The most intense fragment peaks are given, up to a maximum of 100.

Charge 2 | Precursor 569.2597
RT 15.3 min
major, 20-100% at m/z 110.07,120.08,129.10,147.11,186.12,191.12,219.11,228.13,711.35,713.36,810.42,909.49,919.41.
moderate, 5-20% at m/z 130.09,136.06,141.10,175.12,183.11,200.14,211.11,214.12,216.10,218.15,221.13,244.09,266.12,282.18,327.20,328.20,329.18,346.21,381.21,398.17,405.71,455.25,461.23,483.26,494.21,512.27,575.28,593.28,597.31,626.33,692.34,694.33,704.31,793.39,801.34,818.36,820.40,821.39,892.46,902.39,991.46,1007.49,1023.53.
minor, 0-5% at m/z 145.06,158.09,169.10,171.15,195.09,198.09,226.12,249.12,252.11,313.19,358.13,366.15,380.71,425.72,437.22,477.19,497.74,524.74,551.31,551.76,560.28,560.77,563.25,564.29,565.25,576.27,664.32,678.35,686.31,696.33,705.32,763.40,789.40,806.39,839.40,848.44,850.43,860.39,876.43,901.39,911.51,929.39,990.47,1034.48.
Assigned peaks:
147.11,y1 +K
218.15,y2 +A
346.21,y3 +Q
461.23,y4 +D
704.31,y6 +EN
818.36,y7 +N
919.41,y8 +T
219.11,b2 +AF
563.25,b5 +TNE
129.10,y1-18
130.09,y1-17
200.14,y2-18
328.20,y3-18
329.18,y3-17
686.31,y6-18
801.34,y7-17
901.39,y8-18
524.74,y9-18^2
191.12,a2
358.13,internal NEN
120.08,immonium F
Putative peptide: AFTNENDQAK (0.99)
Modifications: none; Share of listed intensity explained: 38%; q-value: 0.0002; Neutral mass: 1136.505 Da; Residues the ladder does not order: A1-F2

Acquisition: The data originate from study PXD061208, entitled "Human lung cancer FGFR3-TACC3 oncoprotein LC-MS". The sample is from Homo sapiens. The study looks for interaction partners that may mediate oncogenesis driven by the FGFR3-TACC3 fusion in lung cancer. FLAG immunoprecipitates from A549 cells expressing FGFR3 or one of two FGFR3-TACC3 fusion variants (FTS, FTL) were analysed by label-free quantitative proteomics. Sample conditions: strain: A549; material: cell lysate immunoprecipitate; genotype: FGFR3 overexpression; extract: anti-FLAG immunoprecipitation. The digesting enzyme was trypsin. How were the spectra acquired? On Orbitrap Exploris 480, using HCD.